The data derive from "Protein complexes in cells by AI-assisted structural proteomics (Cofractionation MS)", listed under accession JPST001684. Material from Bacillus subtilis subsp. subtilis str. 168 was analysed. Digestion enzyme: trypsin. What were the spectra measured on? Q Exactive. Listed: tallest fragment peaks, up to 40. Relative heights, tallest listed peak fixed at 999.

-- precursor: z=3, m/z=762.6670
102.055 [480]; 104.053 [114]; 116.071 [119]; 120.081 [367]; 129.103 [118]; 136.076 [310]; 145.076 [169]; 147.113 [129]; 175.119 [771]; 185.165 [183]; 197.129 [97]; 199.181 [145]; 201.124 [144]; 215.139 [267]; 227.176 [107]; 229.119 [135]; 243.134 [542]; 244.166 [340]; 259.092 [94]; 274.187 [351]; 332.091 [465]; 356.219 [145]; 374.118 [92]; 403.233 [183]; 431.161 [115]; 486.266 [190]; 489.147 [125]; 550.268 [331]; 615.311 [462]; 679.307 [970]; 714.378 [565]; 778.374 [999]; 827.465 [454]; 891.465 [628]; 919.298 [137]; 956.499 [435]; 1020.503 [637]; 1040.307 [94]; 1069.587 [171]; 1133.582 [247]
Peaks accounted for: 175.119: y1 +R; 274.187: y2 +V; 403.233: y3 +E; 550.268: y4 +M[+15.9949]; 679.307: y5 +E; 778.374: y6 +V; 891.465: y7 +L; 1020.503: y8 +E; 1133.582: y9 +L; 1040.307: b8; 486.266: y4-CH4SO; 615.311: y5-CH4SO; 714.378: y6-CH4SO; 827.465: y7-CH4SO; 956.499: y8-CH4SO; 1069.587: y9-CH4SO; 199.181: internal LL-CO; 201.124: internal VE-CO; 215.139: internal EL-CO; 227.176: internal LL; 229.119: internal VE; 243.134: internal EL; 259.092: internal EE; 356.219: internal ELL; 374.118: internal DEE; 489.147: internal DDEE; 102.055: imm(E); 104.053: imm(M)
Proposed peptide: C[+71.0371]DM[+31.9898]VDDEELLELVEM[+15.9949]EVR (confidence 0.35)